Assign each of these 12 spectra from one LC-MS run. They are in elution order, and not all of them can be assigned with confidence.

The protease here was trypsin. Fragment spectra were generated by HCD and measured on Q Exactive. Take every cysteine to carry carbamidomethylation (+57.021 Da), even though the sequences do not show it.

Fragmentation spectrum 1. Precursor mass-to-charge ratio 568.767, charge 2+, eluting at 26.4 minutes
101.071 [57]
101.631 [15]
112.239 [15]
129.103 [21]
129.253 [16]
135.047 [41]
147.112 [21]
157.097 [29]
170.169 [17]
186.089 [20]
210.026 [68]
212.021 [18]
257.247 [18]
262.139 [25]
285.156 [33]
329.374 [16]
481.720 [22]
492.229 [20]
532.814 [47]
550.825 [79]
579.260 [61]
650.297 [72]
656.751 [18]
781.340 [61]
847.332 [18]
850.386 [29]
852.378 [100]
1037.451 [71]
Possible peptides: {"VGQAMASTEDK": "secure"}
Calculated mass: 1135.5179 Da | Intensity explained: 60% | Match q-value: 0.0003
Marked peaks:
147.112	y1
262.139	y2
492.229	y4
579.260	y5
650.297	y6
781.340	y7
852.378	y8
1037.451	y10
157.097	b2
285.156	b3
481.720	y9-H2O²⁺
129.103	a2
186.089	internal-GQ
101.071	immonium Q

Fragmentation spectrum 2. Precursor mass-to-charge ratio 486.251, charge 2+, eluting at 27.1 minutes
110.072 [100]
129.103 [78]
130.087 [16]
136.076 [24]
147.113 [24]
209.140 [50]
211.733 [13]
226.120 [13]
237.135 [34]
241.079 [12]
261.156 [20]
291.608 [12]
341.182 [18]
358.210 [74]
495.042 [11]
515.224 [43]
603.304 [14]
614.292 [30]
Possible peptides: {"HVDYVPNK": "secure"}
Calculated mass: 970.4872 Da | Intensity explained: 87% | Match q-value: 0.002
Marked peaks:
147.113	y1
261.156	y2
358.210	y3
237.135	b2
515.224	b4
614.292	b5
129.103	y1-H2O
130.087	y1-NH3
341.182	y3-NH3
209.140	a2
110.072	immonium H
136.076	immonium Y

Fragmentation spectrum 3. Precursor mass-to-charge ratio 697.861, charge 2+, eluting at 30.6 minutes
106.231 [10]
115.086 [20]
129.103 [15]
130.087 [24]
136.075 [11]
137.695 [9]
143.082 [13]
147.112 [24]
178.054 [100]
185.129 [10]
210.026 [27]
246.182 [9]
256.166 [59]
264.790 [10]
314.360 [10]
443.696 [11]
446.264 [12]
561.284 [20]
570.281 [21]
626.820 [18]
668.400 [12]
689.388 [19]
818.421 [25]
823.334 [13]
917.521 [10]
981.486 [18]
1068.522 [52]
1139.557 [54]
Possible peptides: {"AAIASYEKDEAVK": "secure"}
Calculated mass: 1393.7089 Da | Intensity explained: 67% | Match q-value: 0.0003
Marked peaks:
147.112	y1
246.182	y2
446.264	y4
561.284	y5
689.388	y6
818.421	y7
981.486	y8
1068.522	y9
1139.557	y10
570.281	y10²⁺
626.820	y11²⁺
143.082	b2
256.166	b3
129.103	y1-H2O
130.087	y1-NH3
115.086	a2
185.129	internal-AI
136.075	immonium Y

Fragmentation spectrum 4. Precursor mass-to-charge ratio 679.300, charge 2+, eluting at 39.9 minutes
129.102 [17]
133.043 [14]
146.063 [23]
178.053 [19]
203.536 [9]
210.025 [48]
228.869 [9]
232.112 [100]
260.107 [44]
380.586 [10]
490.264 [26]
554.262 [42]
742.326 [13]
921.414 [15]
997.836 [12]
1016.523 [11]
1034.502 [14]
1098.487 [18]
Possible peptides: {"CVLNEGMPM(ox)YK": "probable"}
Calculated mass: 1356.5876 Da | Intensity explained: 68% | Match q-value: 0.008
Marked peaks:
554.262	y4
742.326	y6
1098.487	y9
260.107	b2
129.102	y1-H2O
490.264	y4-CH4SO
921.414	y8-CH4SO
1034.502	y9-CH4SO
133.043	a1
232.112	a2

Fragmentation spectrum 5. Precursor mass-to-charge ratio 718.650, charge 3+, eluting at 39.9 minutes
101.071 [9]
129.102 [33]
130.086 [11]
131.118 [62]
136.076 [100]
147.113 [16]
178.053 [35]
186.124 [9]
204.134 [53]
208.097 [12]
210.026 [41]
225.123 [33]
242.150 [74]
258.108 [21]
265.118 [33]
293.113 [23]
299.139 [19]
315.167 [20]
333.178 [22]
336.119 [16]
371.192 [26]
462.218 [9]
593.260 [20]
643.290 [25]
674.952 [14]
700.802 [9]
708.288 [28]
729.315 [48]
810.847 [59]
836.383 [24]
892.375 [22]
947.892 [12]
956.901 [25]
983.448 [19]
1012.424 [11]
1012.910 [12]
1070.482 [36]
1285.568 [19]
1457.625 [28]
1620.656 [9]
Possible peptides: {"IQEYYGDSQSFKDMEEGK": "secure"}
Calculated mass: 2152.9259 Da | Intensity explained: 81% | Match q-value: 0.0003
Marked peaks:
147.113	y1
204.134	y2
333.178	y3
462.218	y4
593.260	y5
708.288	y6
836.383	y7
983.448	y8
1070.482	y9
1285.568	y11
643.290	y11²⁺
700.802	y12²⁺
1457.625	y13
729.315	y13²⁺
810.847	y14²⁺
892.375	y15²⁺
956.901	y16²⁺
242.150	b2
371.192	b3
129.102	y1-H2O
130.086	y1-NH3
186.124	y2-H2O
315.167	y3-H2O
947.892	y16-H2O²⁺
1012.424	y17-NH3²⁺
225.123	b2-NH3
258.108	internal-QE
265.118	internal-EY-CO
293.113	internal-EY
336.119	internal-YGD
101.071	immonium Q
136.076	immonium Y

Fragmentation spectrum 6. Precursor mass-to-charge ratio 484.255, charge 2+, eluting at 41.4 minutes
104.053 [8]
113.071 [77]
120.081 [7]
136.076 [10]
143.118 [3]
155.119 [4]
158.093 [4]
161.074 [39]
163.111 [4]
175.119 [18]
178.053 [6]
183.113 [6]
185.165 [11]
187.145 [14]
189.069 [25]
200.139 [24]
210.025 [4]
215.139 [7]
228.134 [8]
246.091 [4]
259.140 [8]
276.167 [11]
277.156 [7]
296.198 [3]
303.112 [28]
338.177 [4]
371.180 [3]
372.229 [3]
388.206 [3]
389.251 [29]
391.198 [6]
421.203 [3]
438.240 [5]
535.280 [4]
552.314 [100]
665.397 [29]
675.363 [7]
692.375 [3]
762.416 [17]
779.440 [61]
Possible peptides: {"GMNIYLTR": "secure"}
Calculated mass: 966.4957 Da | Intensity explained: 74% | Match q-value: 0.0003
Marked peaks:
175.119	y1
276.167	y2
389.251	y3
552.314	y4
665.397	y5
779.440	y6
189.069	b2
303.112	b3
158.093	y1-NH3
259.140	y2-NH3
762.416	y6-NH3
161.074	a2
187.145	internal-LT-CO
200.139	internal-NI-CO
215.139	internal-LT
228.134	internal-NI
246.091	internal-MN
277.156	internal-IY
391.198	internal-NIY
104.053	immonium M
136.076	immonium Y

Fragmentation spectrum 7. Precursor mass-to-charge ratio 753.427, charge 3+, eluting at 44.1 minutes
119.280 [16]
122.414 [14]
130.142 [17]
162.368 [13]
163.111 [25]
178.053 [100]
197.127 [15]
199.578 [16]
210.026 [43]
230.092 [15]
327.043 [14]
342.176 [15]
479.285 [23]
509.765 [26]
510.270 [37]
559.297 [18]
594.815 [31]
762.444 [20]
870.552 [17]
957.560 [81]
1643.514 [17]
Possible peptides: {"KPHHIGGYQVALPVLTGLETK": "uncertain"}
Marked peaks:
957.560	y9
479.285	y9²⁺
509.765	b9²⁺
559.297	b10²⁺
594.815	b11²⁺

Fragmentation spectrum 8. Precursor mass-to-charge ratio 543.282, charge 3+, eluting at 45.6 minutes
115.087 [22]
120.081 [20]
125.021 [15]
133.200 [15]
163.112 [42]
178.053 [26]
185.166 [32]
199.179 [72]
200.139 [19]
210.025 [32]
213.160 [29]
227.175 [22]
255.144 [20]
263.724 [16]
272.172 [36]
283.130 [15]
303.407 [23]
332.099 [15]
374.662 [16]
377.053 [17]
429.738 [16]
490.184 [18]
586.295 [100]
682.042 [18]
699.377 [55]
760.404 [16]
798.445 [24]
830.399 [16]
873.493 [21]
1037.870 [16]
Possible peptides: {"LINPNMM(ox)VLGQEPR": "uncertain", "LINPNM(ox)MVLGQEPR": "uncertain"}
Marked peaks (best match):
272.172	y2
586.295	y5
699.377	y6
798.445	y7
227.175	b2
830.399	b7
255.144	y2-NH3
199.179	a2
185.166	internal-VL-CO
213.160	internal-VL

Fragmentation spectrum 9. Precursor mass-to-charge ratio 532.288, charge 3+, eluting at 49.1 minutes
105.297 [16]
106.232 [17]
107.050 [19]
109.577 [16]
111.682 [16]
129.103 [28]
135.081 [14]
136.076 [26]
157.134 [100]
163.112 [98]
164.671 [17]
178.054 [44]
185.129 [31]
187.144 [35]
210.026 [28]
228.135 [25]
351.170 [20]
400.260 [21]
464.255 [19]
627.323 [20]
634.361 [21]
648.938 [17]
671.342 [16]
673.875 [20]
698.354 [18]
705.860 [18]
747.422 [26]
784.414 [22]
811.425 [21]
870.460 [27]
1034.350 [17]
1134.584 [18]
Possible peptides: {"AIDQDKLLAYLGM(ox)K": "secure"}
Calculated mass: 1593.8436 Da | Intensity explained: 40% | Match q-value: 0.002
Marked peaks:
351.170	y3
464.255	y4
627.323	y5
698.354	y6
811.425	y7
705.860	y12²⁺
185.129	b2
671.342	b6
784.414	b7
129.103	y1-H2O
157.134	a2
136.076	immonium Y

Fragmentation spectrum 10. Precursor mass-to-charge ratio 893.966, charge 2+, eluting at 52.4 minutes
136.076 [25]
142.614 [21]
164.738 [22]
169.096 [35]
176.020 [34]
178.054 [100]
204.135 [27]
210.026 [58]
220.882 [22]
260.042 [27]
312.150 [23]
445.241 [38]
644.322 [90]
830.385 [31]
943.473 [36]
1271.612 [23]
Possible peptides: {"APYLANTLLGEPDVEGK": "probable"}
Calculated mass: 1785.9149 Da | Intensity explained: 46% | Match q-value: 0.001
Marked peaks:
204.135	y2
644.322	y6
830.385	y8
943.473	y9
169.096	b2
445.241	b4
136.076	immonium Y

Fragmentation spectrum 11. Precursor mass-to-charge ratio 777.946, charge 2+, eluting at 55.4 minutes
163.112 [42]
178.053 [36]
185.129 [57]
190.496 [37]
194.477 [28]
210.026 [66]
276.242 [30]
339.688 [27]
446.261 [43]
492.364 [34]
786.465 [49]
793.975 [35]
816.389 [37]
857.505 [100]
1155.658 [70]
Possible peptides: {"LASQANIAQVLGELK": "probable"}
Calculated mass: 1553.8777 Da | Intensity explained: 46% | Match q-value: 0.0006
Marked peaks:
446.261	y4
786.465	y7
857.505	y8
1155.658	y11
185.129	b2

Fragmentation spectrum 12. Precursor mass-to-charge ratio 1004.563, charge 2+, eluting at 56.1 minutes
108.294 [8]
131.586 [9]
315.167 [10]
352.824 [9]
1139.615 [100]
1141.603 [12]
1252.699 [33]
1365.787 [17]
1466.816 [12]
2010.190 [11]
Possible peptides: {"ISNVQTIIPALELANQQR": "probable"}
Calculated mass: 2007.1113 Da | Intensity explained: 78% | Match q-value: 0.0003
Marked peaks:
1139.615	y10
1252.699	y11
1365.787	y12
1466.816	y13
315.167	b3